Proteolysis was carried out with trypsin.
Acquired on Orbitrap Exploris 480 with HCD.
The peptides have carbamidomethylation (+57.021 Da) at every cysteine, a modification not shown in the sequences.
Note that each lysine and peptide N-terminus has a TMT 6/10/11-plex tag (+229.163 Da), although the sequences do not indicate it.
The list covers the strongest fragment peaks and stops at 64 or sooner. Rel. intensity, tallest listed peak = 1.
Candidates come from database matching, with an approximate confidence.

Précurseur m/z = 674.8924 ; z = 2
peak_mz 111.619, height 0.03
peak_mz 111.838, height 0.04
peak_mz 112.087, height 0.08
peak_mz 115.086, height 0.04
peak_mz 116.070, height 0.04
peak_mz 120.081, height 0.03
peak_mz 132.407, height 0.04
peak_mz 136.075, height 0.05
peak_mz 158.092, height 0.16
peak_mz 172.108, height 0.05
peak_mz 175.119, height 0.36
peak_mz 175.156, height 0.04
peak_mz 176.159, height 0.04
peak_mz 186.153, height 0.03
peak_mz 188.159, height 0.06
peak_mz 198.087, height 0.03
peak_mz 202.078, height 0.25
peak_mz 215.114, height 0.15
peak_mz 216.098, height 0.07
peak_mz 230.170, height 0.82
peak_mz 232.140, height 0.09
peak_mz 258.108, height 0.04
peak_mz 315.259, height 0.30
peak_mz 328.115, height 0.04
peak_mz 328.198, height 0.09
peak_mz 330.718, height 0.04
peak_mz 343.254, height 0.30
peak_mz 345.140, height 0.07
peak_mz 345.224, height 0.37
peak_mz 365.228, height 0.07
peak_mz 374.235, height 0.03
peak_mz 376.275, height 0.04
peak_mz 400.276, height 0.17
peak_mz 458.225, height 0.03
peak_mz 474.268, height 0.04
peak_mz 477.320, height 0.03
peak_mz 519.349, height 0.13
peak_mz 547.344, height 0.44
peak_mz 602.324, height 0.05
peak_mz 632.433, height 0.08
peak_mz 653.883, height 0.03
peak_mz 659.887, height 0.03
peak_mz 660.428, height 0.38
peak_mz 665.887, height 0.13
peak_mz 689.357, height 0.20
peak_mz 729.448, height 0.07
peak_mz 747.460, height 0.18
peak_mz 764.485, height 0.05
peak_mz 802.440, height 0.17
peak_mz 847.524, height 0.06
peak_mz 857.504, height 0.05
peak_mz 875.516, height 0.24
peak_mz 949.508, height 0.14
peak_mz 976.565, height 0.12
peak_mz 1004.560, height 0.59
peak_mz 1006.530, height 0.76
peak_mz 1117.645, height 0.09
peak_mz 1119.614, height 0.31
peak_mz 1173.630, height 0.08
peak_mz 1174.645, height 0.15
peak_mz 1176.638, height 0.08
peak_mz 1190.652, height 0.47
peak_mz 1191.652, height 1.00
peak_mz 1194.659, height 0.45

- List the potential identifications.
  LGFISQEIGR [very high]

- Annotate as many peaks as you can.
  whole tag = 230.170 | y9 = 1006.530 | b7 = 1004.560 | b3 = 547.344 | b4 = 660.428 | y3 = 345.224 | y1 = 175.119 | a1 = 315.259 | b1 = 343.254 | b6 = 875.516 | y6 = 689.357 | b5 = 747.460 | y7 = 802.440 | b2 = 400.276 | y1-NH3 = 158.092 | y2-NH3 = 215.114 | y8 = 949.508 | parent-H2O++ = 665.887 | a3 = 519.349 | a7 = 976.565 | y2 = 232.140 | y3-NH3 = 328.198 | b8 = 1117.645 | imm R-NH3 = 112.087 | a4 = 632.433 | int SQ = 216.098 | b5-H2O = 729.448 | int SQE = 345.140 | a6 = 847.524 | y5 = 602.324 | b6-H2O = 857.504 | y4 = 474.268 | int QE = 258.108 | imm F = 120.081 | int SQ-H2O = 198.087 | int ISQE = 458.225

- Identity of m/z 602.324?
  That's y5 at m/z 602.324, in other words the last 5 residues (QEIGR), charge 1+.